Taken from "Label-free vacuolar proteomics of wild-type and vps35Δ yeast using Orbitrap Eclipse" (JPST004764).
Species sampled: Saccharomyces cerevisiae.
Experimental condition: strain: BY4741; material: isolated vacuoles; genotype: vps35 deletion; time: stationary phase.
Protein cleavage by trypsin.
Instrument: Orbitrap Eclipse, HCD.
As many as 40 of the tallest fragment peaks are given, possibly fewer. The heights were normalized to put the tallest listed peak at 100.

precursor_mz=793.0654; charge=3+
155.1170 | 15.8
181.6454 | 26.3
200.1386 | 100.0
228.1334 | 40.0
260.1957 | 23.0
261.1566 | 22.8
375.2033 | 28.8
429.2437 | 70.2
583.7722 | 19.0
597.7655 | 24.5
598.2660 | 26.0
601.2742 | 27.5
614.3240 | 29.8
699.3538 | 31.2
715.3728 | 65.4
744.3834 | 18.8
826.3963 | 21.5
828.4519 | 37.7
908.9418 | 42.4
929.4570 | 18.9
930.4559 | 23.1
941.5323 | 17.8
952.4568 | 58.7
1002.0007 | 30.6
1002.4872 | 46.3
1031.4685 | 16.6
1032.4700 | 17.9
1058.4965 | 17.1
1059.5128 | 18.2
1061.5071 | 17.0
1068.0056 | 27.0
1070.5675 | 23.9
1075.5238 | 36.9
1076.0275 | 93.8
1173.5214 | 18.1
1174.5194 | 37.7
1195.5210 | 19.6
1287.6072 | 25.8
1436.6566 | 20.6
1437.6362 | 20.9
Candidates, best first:
1. YLHQIM(+15.99)DNYLEILTNAPANK (0.90)
Formula: C106H165N27O33S | Calculated monoisotopic mass: 2376.1784 Da | Precursor mass error: -1.7 ppm | Share of listed intensity explained: 31% | From protein: Serine/threonine-protein kinase TOR1 (TOR1, P35169) | Taxon: Saccharomyces cerevisiae | Neutral mass: 2376.174 Da | Order not fixed by the main ion series: Y1-N8, N15-A16, P17-A18, N19-K20
Ions assigned: y2 at 261.1566, y4 at 429.2437, y6 at 614.3240, y7 at 715.3728, y8 at 828.4519, y9 at 941.5323, y10 at 1070.5675, b8 at 1031.4685, b9++ at 597.7655, b11 at 1436.6566, b15-H2O++ at 930.4559, b9++ isotope at 598.2660, b8 isotope at 1032.4700